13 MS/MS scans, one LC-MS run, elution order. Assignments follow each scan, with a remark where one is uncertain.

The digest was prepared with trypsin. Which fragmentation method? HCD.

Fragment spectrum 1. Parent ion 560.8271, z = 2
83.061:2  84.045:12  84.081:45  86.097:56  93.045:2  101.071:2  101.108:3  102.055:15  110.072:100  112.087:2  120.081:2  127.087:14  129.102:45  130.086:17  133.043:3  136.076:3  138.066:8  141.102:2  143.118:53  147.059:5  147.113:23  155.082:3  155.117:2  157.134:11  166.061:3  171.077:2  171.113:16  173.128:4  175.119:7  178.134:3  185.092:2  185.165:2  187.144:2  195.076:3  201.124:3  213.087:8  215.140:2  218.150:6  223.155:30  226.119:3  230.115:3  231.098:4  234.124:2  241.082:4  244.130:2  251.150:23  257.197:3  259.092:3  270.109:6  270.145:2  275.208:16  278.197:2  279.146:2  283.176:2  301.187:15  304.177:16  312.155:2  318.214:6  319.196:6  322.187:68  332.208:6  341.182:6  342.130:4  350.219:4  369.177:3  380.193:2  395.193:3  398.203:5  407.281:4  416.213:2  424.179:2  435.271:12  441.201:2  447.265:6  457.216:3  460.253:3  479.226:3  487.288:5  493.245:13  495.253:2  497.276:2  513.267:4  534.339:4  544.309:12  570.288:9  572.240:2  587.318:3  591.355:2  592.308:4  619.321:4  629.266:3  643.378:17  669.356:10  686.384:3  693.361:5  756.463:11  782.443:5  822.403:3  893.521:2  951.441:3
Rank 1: no reliable match

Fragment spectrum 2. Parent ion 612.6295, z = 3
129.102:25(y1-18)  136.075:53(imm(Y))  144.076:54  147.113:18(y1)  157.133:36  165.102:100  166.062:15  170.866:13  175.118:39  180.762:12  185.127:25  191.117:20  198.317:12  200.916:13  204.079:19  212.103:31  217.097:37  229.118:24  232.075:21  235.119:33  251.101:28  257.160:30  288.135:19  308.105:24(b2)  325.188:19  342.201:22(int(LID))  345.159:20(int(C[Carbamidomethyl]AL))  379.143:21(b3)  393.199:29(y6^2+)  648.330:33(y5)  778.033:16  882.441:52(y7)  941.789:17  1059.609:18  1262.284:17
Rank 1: FC[Carbamidomethyl]ALIDYAPHSNK[Carbamidomethyl]DK
Match confidence: doubtful
Close rivals: FC[Carbamidomethyl]ALIDYAPHSNKD[Carbamidomethyl]K [doubtful]

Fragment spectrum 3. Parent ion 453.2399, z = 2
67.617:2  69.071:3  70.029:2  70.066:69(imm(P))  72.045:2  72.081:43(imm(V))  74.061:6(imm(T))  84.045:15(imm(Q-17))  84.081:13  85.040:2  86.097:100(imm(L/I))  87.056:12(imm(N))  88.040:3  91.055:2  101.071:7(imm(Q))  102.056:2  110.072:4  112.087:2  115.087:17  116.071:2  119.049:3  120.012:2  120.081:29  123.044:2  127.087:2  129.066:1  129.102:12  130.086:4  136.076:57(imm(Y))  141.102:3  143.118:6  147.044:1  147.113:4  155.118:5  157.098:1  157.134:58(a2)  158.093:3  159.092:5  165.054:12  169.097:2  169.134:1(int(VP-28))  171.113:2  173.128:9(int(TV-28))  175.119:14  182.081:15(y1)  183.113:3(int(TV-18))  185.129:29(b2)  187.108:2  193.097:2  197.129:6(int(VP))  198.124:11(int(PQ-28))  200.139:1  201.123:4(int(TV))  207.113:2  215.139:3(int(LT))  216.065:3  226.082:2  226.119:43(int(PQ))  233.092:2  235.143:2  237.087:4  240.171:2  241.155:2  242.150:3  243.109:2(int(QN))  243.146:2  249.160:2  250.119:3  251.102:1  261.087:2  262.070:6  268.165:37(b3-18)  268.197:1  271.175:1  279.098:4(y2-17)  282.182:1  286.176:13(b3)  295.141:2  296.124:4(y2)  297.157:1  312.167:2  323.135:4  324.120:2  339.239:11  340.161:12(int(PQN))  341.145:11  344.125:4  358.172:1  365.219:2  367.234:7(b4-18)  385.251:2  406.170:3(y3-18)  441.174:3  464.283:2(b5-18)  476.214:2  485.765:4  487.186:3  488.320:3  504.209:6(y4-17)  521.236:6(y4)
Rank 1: ALTVPQNY
Match confidence: fairly confident
Error: -0.2 ppm

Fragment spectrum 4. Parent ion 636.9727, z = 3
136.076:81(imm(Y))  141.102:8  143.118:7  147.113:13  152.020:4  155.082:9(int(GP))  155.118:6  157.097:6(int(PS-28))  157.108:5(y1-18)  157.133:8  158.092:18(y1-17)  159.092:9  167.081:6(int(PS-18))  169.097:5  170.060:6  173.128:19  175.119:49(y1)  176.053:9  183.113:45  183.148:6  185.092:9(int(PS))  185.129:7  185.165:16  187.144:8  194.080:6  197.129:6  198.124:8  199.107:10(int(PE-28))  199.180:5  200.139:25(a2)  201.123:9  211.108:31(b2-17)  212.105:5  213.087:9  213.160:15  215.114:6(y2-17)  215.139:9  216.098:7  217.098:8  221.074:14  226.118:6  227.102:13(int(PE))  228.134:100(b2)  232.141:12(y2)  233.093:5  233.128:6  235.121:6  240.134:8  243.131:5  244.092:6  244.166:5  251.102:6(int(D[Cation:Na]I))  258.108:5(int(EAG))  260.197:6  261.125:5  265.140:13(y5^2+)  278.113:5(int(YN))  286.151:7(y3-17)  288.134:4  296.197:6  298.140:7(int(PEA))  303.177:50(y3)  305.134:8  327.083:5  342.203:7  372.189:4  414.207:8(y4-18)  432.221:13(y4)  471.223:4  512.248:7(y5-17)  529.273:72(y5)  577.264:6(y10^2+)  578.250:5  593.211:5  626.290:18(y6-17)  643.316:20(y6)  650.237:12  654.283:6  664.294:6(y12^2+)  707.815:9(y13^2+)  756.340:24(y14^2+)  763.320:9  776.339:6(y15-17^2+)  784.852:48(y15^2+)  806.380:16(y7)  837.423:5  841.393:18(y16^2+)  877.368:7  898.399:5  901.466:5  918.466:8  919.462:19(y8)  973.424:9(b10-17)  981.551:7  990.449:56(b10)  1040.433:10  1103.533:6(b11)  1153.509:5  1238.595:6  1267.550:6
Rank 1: LNIGPSSSPDIYNPEAGR, carrying a sodium ion in place of a proton (+21.982 Da) at an undetermined site
Match confidence: fairly confident

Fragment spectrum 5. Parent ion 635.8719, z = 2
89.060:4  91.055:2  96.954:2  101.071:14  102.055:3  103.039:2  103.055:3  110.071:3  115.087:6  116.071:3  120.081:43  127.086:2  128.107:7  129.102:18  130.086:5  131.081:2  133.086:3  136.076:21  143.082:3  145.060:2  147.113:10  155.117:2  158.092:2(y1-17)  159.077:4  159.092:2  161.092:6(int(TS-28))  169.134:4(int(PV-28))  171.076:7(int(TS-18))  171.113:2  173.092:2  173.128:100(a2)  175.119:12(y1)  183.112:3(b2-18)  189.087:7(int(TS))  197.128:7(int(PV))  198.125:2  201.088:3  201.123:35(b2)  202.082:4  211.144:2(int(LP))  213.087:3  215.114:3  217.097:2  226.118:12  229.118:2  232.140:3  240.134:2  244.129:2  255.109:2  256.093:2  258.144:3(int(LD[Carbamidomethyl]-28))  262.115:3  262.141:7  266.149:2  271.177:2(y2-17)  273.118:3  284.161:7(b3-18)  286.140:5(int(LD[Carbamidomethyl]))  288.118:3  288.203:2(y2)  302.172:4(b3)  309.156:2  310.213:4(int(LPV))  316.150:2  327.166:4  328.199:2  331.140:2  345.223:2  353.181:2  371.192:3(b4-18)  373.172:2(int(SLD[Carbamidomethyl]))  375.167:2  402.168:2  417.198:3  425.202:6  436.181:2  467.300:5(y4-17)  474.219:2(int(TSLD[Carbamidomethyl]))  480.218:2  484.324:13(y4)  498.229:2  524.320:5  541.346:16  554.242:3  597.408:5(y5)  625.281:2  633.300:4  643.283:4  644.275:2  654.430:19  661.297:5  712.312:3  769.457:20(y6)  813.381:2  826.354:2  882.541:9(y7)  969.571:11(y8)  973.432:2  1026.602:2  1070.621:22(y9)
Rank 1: TVTSLD[Carbamidomethyl]LPVLR
Match confidence: tentative

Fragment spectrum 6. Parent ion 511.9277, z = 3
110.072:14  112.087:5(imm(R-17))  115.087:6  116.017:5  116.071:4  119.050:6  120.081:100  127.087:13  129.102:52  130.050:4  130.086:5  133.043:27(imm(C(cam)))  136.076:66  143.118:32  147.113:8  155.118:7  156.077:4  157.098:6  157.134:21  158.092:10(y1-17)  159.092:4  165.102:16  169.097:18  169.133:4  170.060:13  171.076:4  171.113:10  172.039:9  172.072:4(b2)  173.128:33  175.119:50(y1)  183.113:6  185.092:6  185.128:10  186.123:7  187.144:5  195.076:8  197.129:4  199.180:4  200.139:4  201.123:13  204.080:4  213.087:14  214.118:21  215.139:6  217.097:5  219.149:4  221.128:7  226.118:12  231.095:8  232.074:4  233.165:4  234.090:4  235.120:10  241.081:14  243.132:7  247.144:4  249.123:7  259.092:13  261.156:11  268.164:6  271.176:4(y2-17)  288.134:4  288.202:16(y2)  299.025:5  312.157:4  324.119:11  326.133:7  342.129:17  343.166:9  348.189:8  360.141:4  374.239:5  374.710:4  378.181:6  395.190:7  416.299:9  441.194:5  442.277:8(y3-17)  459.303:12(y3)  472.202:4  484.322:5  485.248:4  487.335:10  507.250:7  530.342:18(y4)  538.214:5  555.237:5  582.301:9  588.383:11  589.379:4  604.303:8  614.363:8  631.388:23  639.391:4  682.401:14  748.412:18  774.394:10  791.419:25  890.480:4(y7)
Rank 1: NGLEETIC[Carbamidomethyl]SAK[Carbamyl]IR
Match confidence: tentative

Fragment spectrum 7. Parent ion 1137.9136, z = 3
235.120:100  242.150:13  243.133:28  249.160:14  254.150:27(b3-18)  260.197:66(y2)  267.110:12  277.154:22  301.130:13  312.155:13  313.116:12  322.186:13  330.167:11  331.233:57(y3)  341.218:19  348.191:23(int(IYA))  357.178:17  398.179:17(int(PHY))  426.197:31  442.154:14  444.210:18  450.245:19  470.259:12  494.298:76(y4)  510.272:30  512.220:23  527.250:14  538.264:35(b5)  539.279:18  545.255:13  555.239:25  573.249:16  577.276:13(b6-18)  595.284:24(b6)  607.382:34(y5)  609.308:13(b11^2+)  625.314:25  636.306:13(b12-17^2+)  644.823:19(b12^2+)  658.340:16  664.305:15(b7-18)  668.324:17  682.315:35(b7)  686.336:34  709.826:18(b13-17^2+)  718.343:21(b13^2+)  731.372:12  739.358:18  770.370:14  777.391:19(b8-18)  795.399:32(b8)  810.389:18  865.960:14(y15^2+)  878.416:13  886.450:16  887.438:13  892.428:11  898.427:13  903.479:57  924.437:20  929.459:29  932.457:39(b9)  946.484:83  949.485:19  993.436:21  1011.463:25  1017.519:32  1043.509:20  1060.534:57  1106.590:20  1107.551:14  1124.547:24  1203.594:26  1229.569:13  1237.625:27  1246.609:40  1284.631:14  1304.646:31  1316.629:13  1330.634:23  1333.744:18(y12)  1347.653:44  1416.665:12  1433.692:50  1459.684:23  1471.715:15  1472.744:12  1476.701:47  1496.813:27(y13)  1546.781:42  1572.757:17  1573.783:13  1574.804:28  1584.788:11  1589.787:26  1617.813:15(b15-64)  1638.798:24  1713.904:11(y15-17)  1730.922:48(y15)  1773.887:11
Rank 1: LSAEHGSLHK[Carbamyl]NAM[Oxidation]FVPHYNLNANSIIYALK
Match confidence: fairly confident
Error: -0.1 ppm

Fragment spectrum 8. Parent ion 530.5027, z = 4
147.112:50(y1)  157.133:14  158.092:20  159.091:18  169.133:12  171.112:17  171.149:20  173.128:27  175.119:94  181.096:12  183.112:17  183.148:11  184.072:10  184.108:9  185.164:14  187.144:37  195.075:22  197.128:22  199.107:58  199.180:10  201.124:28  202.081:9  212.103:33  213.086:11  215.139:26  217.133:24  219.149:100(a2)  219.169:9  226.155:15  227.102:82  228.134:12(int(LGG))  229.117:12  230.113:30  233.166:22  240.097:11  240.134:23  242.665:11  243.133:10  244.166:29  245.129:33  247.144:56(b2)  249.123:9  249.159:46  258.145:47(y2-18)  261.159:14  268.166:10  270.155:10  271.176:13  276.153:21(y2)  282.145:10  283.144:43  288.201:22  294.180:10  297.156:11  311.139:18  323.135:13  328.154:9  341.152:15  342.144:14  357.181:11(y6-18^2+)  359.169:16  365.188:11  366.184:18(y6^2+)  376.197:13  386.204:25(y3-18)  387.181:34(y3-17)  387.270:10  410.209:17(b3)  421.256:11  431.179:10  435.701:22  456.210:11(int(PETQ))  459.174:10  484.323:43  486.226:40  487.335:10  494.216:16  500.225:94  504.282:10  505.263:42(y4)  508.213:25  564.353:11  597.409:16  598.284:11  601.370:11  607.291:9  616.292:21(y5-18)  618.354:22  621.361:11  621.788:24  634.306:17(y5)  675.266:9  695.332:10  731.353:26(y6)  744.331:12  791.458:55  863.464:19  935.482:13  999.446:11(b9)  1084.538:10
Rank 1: VFYLGGNPEIEFPETQEK and a sodium ion in place of a proton (+21.982 Da), position not fixed by the fragments
Match confidence: tentative

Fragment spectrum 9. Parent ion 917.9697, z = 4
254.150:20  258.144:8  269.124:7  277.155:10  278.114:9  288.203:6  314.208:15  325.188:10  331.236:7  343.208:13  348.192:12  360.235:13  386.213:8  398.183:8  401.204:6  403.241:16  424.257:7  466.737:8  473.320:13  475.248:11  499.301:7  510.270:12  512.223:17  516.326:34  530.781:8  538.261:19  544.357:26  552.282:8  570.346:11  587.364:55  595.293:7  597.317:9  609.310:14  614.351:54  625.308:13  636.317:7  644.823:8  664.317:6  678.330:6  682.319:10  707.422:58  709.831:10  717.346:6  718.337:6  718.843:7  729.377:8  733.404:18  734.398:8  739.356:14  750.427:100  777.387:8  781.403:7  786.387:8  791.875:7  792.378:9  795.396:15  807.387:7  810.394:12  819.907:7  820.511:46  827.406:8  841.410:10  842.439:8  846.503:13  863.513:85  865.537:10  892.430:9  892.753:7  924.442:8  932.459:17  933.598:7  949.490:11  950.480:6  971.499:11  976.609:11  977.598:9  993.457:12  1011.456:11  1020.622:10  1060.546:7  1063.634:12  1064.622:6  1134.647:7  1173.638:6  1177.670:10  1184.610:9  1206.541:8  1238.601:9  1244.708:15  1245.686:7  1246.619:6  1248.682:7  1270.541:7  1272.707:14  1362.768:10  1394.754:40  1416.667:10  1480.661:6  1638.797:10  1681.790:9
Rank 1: unidentified

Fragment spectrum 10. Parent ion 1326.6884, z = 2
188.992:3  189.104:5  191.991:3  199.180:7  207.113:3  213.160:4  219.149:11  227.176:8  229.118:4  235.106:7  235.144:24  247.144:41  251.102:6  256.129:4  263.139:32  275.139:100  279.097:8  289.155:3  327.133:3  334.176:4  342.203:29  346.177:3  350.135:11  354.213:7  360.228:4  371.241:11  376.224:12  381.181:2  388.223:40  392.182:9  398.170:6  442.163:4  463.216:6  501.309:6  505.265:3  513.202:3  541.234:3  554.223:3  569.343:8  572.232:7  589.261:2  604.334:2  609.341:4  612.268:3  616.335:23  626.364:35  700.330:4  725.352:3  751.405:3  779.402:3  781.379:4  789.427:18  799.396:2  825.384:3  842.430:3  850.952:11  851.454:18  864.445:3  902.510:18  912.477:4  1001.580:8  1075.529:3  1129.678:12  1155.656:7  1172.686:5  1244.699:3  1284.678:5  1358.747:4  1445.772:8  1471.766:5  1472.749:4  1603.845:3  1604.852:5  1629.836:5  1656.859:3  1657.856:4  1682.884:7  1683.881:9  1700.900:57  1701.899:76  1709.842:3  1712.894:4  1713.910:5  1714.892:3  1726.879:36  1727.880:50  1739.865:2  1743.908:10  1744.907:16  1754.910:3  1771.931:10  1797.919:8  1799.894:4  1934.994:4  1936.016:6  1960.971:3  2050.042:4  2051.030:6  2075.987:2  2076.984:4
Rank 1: none found

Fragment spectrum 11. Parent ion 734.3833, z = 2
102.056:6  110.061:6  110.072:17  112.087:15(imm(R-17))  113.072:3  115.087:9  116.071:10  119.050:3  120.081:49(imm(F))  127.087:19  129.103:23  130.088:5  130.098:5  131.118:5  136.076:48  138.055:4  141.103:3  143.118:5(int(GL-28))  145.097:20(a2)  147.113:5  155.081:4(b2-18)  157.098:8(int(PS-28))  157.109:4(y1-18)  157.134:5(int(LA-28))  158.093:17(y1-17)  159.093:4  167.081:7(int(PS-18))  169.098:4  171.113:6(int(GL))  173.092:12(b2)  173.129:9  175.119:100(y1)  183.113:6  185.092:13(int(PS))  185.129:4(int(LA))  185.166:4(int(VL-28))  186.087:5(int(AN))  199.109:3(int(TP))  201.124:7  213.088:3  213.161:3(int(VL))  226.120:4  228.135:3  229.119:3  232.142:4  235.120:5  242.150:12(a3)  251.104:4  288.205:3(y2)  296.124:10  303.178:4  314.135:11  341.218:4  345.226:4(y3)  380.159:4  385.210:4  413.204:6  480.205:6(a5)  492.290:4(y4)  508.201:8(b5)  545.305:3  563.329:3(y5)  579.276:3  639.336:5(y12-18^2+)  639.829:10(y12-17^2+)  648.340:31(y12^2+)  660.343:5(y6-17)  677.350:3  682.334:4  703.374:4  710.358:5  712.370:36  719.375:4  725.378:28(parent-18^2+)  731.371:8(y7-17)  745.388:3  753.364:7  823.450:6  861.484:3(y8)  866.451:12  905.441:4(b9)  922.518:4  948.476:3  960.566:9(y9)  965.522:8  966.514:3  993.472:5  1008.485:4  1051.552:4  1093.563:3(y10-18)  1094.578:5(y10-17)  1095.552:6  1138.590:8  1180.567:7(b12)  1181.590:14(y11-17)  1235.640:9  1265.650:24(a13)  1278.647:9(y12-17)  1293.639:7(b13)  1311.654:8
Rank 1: ATPSEVLANAFGLR and a sodium ion in place of a proton (+21.982 Da), position not fixed by the fragments
Match confidence: fairly confident

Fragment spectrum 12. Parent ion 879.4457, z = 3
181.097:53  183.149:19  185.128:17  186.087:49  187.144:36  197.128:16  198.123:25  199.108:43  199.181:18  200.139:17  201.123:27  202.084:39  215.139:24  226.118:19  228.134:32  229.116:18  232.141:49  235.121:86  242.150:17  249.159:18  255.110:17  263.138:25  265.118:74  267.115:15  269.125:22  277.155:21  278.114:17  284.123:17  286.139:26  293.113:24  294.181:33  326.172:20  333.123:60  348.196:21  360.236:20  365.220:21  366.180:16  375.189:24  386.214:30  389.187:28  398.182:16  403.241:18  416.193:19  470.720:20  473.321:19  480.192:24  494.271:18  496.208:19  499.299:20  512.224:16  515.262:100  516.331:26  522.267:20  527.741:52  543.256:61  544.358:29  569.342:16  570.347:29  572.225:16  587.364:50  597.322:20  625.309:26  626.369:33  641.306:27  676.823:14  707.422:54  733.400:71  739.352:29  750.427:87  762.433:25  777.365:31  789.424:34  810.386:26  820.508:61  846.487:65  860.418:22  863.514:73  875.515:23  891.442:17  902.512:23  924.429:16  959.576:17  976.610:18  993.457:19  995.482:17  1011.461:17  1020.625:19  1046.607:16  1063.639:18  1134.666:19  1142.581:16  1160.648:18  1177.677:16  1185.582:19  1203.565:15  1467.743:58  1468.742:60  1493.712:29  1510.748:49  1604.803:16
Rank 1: not identified

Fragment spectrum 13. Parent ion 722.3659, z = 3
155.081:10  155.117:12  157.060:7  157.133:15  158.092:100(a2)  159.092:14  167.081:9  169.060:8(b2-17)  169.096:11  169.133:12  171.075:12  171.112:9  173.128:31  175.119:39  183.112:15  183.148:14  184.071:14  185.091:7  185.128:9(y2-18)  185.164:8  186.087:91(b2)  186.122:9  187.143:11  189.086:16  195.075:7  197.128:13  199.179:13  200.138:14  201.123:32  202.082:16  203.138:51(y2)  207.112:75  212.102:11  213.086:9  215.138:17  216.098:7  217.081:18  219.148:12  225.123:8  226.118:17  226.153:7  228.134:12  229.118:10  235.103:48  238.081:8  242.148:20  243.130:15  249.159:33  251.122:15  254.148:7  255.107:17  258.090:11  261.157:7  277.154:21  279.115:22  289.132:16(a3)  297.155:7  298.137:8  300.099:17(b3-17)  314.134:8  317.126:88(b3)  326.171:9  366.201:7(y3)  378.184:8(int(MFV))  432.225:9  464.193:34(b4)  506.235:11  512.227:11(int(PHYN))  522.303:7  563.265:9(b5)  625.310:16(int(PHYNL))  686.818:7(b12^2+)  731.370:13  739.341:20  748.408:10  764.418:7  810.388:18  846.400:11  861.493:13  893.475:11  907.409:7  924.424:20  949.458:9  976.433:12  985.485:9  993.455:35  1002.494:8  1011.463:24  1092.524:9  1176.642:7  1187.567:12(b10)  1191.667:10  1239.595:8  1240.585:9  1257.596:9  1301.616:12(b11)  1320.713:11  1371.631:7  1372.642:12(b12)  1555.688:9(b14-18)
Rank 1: NAMFVPHYNLNANSIIYAL
Match confidence: tentative
Close rivals: NAMFVPHYNLNANSILYAL [tentative]